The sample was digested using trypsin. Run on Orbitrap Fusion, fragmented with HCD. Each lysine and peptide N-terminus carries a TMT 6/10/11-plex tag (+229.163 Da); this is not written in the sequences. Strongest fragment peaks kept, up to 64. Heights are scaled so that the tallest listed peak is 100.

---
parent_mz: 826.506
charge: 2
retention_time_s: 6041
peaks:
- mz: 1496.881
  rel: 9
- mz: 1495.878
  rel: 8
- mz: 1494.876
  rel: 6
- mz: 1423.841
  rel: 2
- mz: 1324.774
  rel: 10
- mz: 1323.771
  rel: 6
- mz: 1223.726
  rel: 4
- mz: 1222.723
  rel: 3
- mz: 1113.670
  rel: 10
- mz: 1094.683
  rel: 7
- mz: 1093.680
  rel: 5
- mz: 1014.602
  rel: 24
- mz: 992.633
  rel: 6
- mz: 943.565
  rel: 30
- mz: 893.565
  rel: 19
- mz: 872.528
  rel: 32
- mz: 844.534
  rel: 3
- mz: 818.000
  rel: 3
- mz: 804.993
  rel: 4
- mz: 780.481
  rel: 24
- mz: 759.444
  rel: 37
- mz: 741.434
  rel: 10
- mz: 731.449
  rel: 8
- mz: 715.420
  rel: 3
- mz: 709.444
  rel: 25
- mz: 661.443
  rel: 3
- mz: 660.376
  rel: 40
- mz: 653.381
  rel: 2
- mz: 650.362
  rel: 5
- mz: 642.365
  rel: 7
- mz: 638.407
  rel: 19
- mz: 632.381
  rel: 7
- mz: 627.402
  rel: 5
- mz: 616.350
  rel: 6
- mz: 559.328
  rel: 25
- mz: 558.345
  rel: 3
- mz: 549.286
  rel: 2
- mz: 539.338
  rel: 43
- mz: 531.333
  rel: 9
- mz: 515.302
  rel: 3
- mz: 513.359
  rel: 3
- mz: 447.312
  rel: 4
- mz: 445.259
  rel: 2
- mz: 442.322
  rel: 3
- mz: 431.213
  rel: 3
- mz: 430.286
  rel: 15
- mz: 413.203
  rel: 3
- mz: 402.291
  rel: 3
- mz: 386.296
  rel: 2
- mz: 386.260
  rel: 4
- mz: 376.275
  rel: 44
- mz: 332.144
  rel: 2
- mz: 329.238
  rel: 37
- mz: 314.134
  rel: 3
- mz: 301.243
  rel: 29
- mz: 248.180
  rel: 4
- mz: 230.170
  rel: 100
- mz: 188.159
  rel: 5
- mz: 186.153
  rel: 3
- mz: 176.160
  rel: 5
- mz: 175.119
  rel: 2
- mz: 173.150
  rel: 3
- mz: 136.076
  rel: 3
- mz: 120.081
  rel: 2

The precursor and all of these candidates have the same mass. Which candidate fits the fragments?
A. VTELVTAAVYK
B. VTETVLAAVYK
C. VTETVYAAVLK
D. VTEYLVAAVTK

B fits best.

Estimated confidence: 99%
Ions assigned: immonium Y at 136.076, whole tag at 230.170, a1 at 301.243, internal TET-H2O at 314.134, b1 at 329.238, internal TET at 332.144, y1 at 376.275, a2 at 402.291, b2 at 430.286, internal TETV at 431.213, a3 at 531.333, y2 at 539.338, b3 at 559.328, a4 at 632.381, y3 at 638.407, b4-H2O at 642.365, y10-H2O++ at 653.381, b4 at 660.376, y4 at 709.444, a5 at 731.449, b5-H2O at 741.434, b5 at 759.444, y5 at 780.481, a6 at 844.534, b6 at 872.528, y6 at 893.565, b7 at 943.565, y7 at 992.633, b8 at 1014.602, y8 at 1093.680, y8 isotope at 1094.683, b9 at 1113.670, y9 at 1222.723, y9 isotope at 1223.726, y10 at 1323.771, y10 isotope at 1324.774